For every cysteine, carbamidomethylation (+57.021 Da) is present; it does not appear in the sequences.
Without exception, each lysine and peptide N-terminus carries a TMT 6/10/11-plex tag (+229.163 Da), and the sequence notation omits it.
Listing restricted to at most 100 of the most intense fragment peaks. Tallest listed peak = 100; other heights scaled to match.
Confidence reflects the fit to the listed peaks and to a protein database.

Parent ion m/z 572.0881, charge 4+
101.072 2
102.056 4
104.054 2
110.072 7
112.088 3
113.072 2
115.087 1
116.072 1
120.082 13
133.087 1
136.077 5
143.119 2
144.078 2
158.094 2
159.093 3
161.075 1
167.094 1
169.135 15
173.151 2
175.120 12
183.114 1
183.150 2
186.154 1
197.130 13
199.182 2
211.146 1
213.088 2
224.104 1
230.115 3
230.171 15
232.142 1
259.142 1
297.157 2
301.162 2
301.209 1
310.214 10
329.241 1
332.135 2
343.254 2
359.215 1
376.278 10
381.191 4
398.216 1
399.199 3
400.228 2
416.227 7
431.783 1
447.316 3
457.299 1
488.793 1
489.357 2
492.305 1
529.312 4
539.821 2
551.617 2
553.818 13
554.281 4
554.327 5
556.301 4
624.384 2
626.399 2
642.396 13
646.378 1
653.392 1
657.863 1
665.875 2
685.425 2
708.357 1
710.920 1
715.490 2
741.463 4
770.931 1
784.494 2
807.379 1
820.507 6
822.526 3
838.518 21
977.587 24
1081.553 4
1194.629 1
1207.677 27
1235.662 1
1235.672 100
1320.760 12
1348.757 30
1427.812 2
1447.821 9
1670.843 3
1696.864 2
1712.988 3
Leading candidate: AGKFDEEIVPVLIP[+15.9949]QR
Confidence: medium
Observed mass: 2284.323 Da
Assignments: 101.072 (imm. Q); 102.056 (imm. E); 112.088 (imm. R-NH3); 120.082 (imm. F); 158.094 (y1-NH3); 175.120 (y1); 230.171 (tag ion); 301.209 (b1); 310.214 (int(IVP)); 398.216 (y3-H2O); 399.199 (y3-NH3); 416.227 (y3); 431.783 (b4^2); 529.312 (y4); 553.818 (b6^2); 642.396 (y5); 665.875 (b8-H2O^2); 715.490 (b3); 741.463 (y6); 838.518 (y7); 977.587 (b5); 1207.677 (a7); 1235.662 (b7); 1320.760 (a8); 1348.757 (b8); 1447.821 (b9)

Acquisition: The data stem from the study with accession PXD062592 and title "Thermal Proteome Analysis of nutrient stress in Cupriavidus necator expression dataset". Species: Cupriavidus necator H16. Conditions of this sample: strain: H16; material: cells. The digest was prepared with trypsin. Acquisition instrument: Q Exactive. Peaks come from MaxQuant's processed lists, in which most multiply charged fragments are given as 1+.